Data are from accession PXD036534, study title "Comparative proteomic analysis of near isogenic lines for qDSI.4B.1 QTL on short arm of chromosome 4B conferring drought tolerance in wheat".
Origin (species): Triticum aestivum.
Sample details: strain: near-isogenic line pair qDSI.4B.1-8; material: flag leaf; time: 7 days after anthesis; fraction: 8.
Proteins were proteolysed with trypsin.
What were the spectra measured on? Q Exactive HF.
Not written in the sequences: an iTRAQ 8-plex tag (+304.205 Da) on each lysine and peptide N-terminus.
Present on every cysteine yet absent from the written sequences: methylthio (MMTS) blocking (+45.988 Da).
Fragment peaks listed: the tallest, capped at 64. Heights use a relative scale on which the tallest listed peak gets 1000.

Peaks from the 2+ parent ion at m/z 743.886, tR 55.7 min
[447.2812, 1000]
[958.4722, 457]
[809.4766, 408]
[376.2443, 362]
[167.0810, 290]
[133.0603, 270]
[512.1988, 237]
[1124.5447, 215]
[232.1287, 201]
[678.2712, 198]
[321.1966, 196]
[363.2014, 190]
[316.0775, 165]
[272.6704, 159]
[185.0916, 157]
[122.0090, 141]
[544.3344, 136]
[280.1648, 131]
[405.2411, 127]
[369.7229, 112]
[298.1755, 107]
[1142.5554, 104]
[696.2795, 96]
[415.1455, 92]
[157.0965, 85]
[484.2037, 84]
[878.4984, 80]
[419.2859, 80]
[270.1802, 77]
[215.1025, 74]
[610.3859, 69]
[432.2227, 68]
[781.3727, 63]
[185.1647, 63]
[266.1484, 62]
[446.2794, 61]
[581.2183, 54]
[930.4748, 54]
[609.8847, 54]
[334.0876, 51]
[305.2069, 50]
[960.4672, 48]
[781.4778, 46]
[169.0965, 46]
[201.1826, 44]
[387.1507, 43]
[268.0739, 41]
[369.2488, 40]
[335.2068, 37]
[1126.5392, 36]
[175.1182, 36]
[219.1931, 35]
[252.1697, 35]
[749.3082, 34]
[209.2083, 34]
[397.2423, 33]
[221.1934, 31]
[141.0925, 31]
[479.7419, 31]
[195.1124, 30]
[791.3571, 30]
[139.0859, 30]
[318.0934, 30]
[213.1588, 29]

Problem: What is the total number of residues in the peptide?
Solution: The peptide has 12 residues.

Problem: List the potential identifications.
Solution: AAPPPACPSIVN, 99%

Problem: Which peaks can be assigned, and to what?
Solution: y1 133.0603; y2 232.1287; b1 376.2443; b2 447.2812; b3 544.3344; b6 809.4766; b7 958.4722; b9 1142.5554; y2-NH3 215.1025; b9-H2O 1124.5447; a2 419.2859; a6 781.4778; a7 930.4748; internal-PS-CO 157.0965; internal-PS-H2O 167.0810; internal-AP 169.0965; internal-PS 185.0916; internal-IV-CO 185.1647; internal-PP 195.1124; internal-IV 213.1588; internal-APP 266.1484; internal-PSI-H2O 280.1648; internal-PSI 298.1755; internal-CPS-H2O 316.0775; internal-PAC 318.0934; internal-CPS 334.0876; internal-APPP 363.2014; internal-PSIV 397.2423; internal-PPAC 415.1455; internal-PPPAC 512.1988

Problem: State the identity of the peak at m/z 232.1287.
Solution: At m/z 232.1287: y2, corresponding to the last 2 residues (VN), charge 1+.

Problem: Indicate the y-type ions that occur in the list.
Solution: y1 and y2.

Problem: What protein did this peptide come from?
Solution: glycerate dehydrogenase (LOC123135337, A0A341WSR4), residues 364 to 375; it is shared, with other genes numbering 1.

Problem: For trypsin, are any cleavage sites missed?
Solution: No missed cleavages.